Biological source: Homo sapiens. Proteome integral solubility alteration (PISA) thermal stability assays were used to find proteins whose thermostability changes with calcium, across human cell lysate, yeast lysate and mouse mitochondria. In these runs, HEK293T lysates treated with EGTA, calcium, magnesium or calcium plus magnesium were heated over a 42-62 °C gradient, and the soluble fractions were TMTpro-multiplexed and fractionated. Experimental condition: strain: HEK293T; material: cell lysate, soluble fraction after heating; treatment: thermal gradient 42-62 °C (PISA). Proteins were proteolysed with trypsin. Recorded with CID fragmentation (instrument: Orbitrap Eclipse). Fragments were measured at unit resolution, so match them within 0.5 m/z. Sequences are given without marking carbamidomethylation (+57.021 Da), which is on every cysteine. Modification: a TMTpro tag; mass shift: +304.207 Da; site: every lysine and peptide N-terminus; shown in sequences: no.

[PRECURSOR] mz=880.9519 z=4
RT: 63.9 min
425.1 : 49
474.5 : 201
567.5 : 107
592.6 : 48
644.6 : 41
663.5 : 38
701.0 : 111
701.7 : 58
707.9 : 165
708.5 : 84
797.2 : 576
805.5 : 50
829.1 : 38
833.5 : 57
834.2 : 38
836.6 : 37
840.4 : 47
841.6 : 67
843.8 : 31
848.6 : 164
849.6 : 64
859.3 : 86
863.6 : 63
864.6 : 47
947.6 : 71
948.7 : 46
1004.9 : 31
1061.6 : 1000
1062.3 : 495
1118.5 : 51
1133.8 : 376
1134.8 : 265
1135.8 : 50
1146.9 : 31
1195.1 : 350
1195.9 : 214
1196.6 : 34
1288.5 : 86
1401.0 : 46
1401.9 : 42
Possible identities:
1) GTEAGQVGEPGIPTGEAGPSCSSASDKLPR, probability 90%
Cleavages seen: 7 of 29; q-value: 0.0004; Source protein: Protein phosphatase 1G (PPM1G, O15355); Residues: 221-250; Protein's organism: Homo sapiens; Observed mass: 3519.778 Da
Assigned peaks:
425.1 : 49 n/a
474.5 : 201 b7^2
567.5 : 107 b9^2
592.6 : 48 b3
644.6 : 41 n/a
663.5 : 38 b4
701.0 : 111 b12^2
701.7 : 58 n/a
707.9 : 165 y18^3
708.5 : 84 n/a
797.2 : 576 n/a
805.5 : 50 n/a
829.1 : 38 n/a
833.5 : 57 y13^2
834.2 : 38 n/a
836.6 : 37 n/a
840.4 : 47 n/a
841.6 : 67 n/a
843.8 : 31 n/a
848.6 : 164 b6
849.6 : 64 b6 M+1
859.3 : 86 n/a
863.6 : 63 n/a
864.6 : 47 n/a
947.6 : 71 b7
948.7 : 46 b7 M+1
1004.9 : 31 n/a
1061.6 : 1000 n/a
1062.3 : 495 n/a
1118.5 : 51 n/a
1133.8 : 376 b9
1134.8 : 265 b9 M+1
1135.8 : 50 n/a
1146.9 : 31 n/a
1195.1 : 350 n/a
1195.9 : 214 n/a
1196.6 : 34 n/a
1288.5 : 86 n/a
1401.0 : 46 b12
1401.9 : 42 b12 M+1